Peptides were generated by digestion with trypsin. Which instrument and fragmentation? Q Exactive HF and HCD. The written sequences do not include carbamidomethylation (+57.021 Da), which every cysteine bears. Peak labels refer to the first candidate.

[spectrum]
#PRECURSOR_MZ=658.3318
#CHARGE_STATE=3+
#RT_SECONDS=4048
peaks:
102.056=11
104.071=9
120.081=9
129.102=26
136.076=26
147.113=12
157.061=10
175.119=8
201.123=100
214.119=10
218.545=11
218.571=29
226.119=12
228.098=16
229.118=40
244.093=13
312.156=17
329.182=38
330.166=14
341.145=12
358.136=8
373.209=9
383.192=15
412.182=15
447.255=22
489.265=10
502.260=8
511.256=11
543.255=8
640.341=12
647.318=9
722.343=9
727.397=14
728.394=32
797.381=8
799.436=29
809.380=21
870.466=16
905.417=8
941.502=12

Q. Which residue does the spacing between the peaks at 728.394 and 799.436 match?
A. With a residue mass of 71.037, alanine (A) matches the gap of 71.042.

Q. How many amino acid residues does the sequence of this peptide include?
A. Peptide length = 21 residues.

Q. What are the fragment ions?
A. y1 147.113; y5 489.265; y7++ 329.182; y8 728.394; y9 799.436; y10 870.466; y11 941.502; b2 229.118; b3 330.166; y1-H2O 129.102; b3-H2O 312.156; b4-H2O 383.192; a2 201.123; internal AAA 214.119; internal PAG 226.119; internal AGD 244.093; internal PAGD 341.145; internal PAGDA 412.182; imm E 102.056

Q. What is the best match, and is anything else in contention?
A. DITATTAQTEAAAAPAGDAVK
Confidence: 0.99
Could also be: nothing close

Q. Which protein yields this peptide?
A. 3'-5' exoribonuclease HELZ2 (HELZ2, Q9BYK8), residues 1258 to 1278.

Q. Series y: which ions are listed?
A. y1, y5, y7, y8, y9, y10 and y11.

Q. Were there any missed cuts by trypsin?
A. No missed sites.